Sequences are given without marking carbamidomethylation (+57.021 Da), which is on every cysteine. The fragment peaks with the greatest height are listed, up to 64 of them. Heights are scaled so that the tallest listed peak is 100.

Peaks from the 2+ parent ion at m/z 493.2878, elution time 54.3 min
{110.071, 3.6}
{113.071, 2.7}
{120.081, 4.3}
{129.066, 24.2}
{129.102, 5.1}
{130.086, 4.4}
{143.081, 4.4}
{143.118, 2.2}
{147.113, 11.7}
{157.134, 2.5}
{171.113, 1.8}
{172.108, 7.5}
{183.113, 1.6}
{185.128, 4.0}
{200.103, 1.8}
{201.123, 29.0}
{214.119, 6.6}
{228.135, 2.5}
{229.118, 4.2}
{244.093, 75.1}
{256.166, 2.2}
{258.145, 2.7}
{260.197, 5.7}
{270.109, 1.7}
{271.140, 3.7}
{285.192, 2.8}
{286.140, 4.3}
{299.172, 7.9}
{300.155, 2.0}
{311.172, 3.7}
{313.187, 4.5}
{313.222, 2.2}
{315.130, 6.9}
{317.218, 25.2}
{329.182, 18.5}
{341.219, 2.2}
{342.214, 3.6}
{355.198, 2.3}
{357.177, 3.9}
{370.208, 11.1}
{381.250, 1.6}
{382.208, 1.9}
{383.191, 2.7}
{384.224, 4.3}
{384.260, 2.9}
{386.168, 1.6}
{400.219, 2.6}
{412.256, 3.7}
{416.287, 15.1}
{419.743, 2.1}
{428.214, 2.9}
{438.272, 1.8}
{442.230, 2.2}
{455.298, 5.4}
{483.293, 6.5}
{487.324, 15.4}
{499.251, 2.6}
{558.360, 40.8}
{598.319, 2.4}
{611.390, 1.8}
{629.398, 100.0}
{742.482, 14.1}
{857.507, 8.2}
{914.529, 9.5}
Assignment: AGDIAAAVGIK
Posterior probability: 0.50
Also possible: AGDIAAAVGLK, probability 0.50
Mass alone cannot separate the I and L versions.
Fragment matches (first sequence):
* 129.066 = b2
* 129.102 = y1-H2O
* 130.086 = y1-NH3
* 143.081 = internal AA
* 143.118 = internal AV-CO
* 147.113 = y1
* 157.134 = internal IA-CO
* 171.113 = internal AV
* 185.128 = internal IA
* 201.123 = internal DI-CO
* 214.119 = internal AAA
* 228.135 = internal AVG
* 229.118 = internal DI
* 244.093 = b3
* 256.166 = internal IAA
* 260.197 = y2
* 286.140 = internal GDI
* 299.172 = internal AAVG
* 300.155 = internal DIA
* 313.187 = internal AAAV
* 317.218 = y3
* 329.182 = a4
* 341.219 = internal AVGI
* 357.177 = b4
* 400.219 = a5
* 416.287 = y4
* 428.214 = b5
* 487.324 = y5
* 499.251 = b6
* 558.360 = y6
* 629.398 = y7
* 742.482 = y8
* 857.507 = y9
* 914.529 = y10

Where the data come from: Sample from Dehalobacter restrictus. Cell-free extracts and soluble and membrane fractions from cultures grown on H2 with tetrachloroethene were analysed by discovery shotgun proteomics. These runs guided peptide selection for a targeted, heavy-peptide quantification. Digest: trypsin. The fragmentation method was HCD, and the measurements were made on Orbitrap Exploris 480.